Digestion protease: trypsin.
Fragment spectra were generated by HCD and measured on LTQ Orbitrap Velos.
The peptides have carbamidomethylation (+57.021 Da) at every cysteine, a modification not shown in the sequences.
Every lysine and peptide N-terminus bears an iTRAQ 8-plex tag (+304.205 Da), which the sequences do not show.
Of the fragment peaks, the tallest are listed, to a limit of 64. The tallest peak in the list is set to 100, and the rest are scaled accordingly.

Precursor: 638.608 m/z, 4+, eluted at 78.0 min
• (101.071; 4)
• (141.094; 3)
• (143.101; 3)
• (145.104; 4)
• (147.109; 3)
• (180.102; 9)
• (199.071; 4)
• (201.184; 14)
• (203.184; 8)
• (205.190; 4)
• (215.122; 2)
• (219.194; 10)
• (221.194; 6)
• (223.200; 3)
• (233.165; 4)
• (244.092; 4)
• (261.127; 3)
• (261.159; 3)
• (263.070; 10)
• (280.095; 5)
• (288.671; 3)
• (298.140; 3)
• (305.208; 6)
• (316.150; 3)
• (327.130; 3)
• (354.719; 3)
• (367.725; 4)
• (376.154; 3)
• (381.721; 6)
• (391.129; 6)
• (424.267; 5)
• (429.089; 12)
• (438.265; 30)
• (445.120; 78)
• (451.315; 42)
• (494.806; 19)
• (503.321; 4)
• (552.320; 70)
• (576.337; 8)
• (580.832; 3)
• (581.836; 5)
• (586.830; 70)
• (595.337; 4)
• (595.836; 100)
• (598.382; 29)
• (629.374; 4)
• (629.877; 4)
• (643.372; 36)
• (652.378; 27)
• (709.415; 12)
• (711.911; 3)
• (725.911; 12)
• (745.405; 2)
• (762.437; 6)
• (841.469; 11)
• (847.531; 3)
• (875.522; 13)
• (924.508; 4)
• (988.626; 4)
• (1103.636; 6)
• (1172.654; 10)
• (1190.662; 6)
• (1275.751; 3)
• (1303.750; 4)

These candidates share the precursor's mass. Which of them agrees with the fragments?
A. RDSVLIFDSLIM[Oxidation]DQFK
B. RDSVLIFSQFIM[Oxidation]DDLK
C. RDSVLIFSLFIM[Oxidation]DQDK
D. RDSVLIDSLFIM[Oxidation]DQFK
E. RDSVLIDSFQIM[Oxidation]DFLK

RDSVLIDSLFIM[Oxidation]DQFK, choice D. Matches among the b and y ions: 12 for A, 9 for B, 9 for C, 17 for D and 13 for E.

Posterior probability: 0.99
Fragment ions:
| m/z | ion |
|---|---|
| 451.32 | y(1) |
| 598.38 | y(2) |
| 841.47 | y(4) |
| 576.34 | b(2) |
| 288.67 | b(2)^2 |
| 762.44 | b(4) |
| 381.72 | b(4)^2 |
| 875.52 | b(5) |
| 438.27 | b(5)^2 |
| 494.81 | b(6)^2 |
| 1103.64 | b(7) |
| 552.32 | b(7)^2 |
| 1190.66 | b(8) |
| 595.84 | b(8)^2 |
| 1303.75 | b(9) |
| 652.38 | b(9)^2 |
| 725.91 | b(10)^2 |
| 709.42 | y(3)-NH3 |
| 924.51 | y(5)-CH4SO |
| 745.41 | b(4)-NH3 |
| 1172.65 | b(8)-H2O |
| 586.83 | b(8)-H2O^2 |
| 643.37 | b(9)-H2O^2 |
| 847.53 | a(5) |
| 1275.75 | a(9) |
| 233.17 | internal LF-CO |
| 244.09 | internal DQ |
| 261.13 | internal IM[Oxidation] |
| 261.16 | internal LF |
| 263.07 | internal M[Oxidation]D |
| 298.14 | internal IDS-H2O |
| 316.15 | internal IDS |
| 376.15 | internal IM[Oxidation]D |
| 391.13 | internal M[Oxidation]DQ |
| 101.07 | imm Q |
| 305.21 | tag ion |